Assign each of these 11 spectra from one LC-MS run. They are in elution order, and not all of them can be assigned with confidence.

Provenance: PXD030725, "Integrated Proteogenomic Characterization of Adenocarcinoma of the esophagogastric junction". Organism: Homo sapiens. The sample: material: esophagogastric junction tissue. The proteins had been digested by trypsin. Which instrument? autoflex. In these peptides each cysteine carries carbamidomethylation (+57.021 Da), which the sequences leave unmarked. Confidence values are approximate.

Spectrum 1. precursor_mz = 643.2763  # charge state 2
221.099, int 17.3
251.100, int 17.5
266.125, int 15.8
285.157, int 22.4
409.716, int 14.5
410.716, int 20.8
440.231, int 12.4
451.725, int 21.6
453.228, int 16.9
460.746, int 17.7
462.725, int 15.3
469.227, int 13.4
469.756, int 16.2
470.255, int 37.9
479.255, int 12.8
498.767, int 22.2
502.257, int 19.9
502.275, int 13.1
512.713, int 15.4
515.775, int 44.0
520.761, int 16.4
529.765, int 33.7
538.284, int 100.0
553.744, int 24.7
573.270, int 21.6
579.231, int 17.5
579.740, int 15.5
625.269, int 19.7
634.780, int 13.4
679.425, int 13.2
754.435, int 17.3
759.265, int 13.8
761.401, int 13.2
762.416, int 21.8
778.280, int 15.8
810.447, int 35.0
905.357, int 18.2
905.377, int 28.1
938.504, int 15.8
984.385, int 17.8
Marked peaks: y8 905.377; y9-H2O^2 512.713; b10-H2O 984.385; precursor-NH3^2 634.780
Sequence: GSVHSACSSEHK (60%)

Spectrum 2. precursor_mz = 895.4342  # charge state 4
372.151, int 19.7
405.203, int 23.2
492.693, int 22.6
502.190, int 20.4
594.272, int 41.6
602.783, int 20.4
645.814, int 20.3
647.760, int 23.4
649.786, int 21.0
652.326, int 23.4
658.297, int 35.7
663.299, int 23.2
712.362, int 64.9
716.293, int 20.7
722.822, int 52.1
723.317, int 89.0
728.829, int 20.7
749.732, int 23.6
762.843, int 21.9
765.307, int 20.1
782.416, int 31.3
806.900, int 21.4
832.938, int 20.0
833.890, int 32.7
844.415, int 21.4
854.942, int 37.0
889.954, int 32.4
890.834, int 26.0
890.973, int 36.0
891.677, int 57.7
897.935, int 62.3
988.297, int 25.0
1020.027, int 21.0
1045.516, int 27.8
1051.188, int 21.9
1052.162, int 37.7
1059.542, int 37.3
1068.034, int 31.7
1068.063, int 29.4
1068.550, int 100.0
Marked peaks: y15^2 782.416; y18^2 889.954; y22^2 1068.063; y22^3 712.362; b10^2 594.272; b11^2 658.297; b12^2 722.822; y22-NH3^2 1059.542; b11-NH3^2 649.786; b13-NH3^2 762.843; int. ENQ 372.151
Sequence: FRPENQATENQEPSTAASGPASAATMKPHPTVQK (60%)

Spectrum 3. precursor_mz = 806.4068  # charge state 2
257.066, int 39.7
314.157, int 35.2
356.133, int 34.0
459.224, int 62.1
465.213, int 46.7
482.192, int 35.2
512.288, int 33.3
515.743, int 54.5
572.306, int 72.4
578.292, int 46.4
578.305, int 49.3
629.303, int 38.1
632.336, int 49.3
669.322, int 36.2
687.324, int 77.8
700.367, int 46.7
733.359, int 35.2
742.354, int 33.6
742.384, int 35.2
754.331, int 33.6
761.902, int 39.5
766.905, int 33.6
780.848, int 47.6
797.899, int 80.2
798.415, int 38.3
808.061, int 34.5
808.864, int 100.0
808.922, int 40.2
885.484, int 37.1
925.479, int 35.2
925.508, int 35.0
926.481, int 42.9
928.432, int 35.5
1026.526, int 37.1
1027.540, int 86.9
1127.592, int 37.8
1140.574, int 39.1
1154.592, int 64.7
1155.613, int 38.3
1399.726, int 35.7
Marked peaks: y4 465.213; y5 578.292; y8 925.479; y9 1026.526; y10 1140.574; b6 687.324; b13^2 733.359; b6-H2O 669.322; precursor-NH3^2 797.899
Sequence: DKDLNTPLHLACSK (90%)

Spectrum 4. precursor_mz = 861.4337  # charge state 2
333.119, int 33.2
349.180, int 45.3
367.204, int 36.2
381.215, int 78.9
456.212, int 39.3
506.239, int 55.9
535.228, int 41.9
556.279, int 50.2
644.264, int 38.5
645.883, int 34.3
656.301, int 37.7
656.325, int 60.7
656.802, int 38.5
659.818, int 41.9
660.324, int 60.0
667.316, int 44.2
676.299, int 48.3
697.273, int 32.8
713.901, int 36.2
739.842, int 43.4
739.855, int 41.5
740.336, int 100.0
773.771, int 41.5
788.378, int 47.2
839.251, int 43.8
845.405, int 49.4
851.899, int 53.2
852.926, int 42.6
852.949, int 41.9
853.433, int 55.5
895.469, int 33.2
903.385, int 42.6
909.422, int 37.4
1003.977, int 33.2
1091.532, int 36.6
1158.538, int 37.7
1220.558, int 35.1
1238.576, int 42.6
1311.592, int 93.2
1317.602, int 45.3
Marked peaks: y3 381.215; y8 909.422; y11 1238.576; b14^2 788.378; y11-H2O 1220.558; precursor-NH3^2 852.926; precursor-NH3^2 13C 853.433
Sequence: KINQLSEENGDLSFK (90%)

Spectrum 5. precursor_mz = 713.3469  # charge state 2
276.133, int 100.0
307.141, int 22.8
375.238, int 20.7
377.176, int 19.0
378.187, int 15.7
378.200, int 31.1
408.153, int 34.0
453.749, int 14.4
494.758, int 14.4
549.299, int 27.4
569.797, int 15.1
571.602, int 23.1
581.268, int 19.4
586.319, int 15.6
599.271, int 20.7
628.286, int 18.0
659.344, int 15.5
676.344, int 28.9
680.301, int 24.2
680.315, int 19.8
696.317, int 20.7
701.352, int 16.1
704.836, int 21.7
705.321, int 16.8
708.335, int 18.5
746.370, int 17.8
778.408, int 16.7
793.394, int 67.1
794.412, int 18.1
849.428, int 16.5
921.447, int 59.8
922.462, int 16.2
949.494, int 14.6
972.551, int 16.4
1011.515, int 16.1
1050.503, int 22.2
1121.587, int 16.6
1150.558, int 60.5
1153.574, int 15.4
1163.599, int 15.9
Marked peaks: y2 307.141; y5 680.315; y6 793.394; y7 921.447; y9 1150.558; b2 276.133; b3 377.176; b6 746.370; precursor-NH3^2 704.836
Sequence: FQTQQLLEMCK (99%)

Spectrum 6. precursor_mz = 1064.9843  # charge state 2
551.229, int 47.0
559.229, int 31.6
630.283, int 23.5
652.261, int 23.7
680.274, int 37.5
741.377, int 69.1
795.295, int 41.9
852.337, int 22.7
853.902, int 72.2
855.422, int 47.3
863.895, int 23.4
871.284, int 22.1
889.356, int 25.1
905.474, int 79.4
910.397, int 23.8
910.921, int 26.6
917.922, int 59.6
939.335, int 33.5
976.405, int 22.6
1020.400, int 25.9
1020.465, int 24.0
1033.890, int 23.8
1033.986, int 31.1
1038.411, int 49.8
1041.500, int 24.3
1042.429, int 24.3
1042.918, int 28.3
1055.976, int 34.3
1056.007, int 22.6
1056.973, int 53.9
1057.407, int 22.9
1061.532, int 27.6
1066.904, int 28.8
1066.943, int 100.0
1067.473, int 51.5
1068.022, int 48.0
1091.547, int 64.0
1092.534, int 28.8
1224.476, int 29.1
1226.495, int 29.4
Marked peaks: y8 905.474; y10 1091.547; y16^2 853.902; y18^2 917.922; b5 551.229; b6 680.274; b7 795.295; b9 939.335; b10 1038.411; b12 1224.476; b10-H2O 1020.400; precursor-H2O^2 1055.976
Sequence: MYGAQEDGSVGEGDLSCILK (90%)
Probable co-eluting peptide: CIAVGESDGSIWNPDGIDPK [z=2] - y7 741.377; y8 855.422; b10 976.405; y9 1041.500

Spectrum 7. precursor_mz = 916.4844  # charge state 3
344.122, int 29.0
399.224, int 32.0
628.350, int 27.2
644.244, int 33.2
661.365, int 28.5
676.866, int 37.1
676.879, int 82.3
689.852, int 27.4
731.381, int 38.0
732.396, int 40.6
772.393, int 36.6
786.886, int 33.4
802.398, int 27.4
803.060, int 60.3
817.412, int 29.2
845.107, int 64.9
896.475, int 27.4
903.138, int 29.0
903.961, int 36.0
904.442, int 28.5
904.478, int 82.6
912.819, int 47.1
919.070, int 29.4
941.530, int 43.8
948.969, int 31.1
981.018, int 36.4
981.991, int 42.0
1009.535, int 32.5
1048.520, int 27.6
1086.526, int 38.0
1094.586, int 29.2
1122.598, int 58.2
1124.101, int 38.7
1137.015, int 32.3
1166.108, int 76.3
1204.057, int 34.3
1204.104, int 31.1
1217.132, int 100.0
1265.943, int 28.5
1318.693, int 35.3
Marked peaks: y7 731.381; y9 941.530; y12^2 628.350; y13^2 676.879; y21^2 1122.598; y22^2 1166.108; y24^3 845.107; b17^2 903.961; b4-H2O 399.224; b13-NH3^2 689.852
Sequence: LTTTSGVQDELHLPLNSPLPGSELTK (60%)

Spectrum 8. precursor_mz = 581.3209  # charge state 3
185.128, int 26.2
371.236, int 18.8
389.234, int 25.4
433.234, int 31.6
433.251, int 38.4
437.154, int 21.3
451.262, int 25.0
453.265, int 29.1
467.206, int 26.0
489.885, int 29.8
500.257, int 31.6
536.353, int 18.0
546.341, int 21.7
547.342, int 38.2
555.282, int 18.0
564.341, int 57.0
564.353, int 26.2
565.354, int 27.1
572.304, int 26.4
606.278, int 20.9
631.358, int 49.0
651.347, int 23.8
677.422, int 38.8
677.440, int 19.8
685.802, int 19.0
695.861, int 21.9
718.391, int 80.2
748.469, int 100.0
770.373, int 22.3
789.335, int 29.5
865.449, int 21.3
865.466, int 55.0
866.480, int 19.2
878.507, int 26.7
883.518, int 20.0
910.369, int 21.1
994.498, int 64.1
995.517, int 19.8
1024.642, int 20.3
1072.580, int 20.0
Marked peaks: y3 389.234; y5 631.358; y6 718.391; y7 865.466; y7^2 433.234; y8 994.498; b4 451.262; b5 564.353; b6 677.440; b7 748.469; y3-H2O 371.236; b4-H2O 433.251; b5-H2O 546.341; a5 536.353; int. IA 185.128
Sequence: IIHSLIAEFSLEELK (99%)

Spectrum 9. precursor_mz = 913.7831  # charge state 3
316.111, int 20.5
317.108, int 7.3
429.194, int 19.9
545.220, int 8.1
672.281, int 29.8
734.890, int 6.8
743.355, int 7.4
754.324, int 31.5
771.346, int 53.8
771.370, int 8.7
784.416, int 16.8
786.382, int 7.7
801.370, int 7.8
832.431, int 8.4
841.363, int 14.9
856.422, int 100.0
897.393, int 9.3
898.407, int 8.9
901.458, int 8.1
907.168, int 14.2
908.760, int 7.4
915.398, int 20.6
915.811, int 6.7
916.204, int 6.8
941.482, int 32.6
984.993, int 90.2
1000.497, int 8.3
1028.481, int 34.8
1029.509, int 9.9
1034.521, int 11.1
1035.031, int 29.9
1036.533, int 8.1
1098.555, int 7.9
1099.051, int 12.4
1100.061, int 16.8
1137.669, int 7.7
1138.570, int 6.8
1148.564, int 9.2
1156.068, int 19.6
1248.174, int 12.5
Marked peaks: y9 901.458; y16^2 856.422; y18^2 941.482; y19^2 984.993; y20^2 1034.521; y21^2 1098.555; y22^2 1156.068; b3 316.111; b4 429.194; b6 672.281; b7 771.346; b9 915.398; b10 1028.481; b7-NH3 754.324; b8-NH3 841.363; b9-H2O 897.393; b22-H2O^2 1148.564; a7 743.355; y21^2 13C 1099.051
Sequence: DEALDQVSGIPGCIFVHASGFIGGHR (90%)

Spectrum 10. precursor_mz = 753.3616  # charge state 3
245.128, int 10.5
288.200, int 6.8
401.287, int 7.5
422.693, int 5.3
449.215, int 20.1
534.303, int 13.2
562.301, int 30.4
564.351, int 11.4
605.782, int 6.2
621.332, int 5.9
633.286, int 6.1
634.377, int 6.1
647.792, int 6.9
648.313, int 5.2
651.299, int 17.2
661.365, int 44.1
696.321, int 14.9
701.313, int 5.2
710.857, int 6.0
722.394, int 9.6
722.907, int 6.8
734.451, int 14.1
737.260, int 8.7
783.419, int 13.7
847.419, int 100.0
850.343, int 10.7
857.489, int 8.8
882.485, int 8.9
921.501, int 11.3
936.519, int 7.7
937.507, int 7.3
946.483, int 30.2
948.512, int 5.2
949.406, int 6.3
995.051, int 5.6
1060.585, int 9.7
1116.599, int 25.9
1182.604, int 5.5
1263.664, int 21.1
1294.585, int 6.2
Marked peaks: y2 288.200; y3 401.287; y4 564.351; y6 734.451; y8 936.519; b6 737.260; b7 850.343; b8 949.406
Sequence: EEAEDYLVQGGMSDGLYLLR (90%)

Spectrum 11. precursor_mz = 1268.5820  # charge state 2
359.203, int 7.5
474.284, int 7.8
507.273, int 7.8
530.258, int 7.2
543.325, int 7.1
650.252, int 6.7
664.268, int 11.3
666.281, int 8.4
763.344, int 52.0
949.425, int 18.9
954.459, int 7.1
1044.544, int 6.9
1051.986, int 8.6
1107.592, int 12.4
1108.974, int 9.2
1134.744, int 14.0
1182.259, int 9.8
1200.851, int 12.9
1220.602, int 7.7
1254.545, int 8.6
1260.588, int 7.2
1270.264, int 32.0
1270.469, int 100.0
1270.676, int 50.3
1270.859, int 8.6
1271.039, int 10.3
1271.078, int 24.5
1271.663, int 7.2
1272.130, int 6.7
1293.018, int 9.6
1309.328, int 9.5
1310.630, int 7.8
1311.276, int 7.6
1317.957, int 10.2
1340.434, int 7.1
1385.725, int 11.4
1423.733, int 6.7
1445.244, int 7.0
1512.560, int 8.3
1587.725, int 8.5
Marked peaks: y3 359.203; y5 543.325; y9 1044.544; y14 1587.725; b7 763.344; b8 949.425
Sequence: GAFCDLVWSDPEDVDTWAISPR (90%)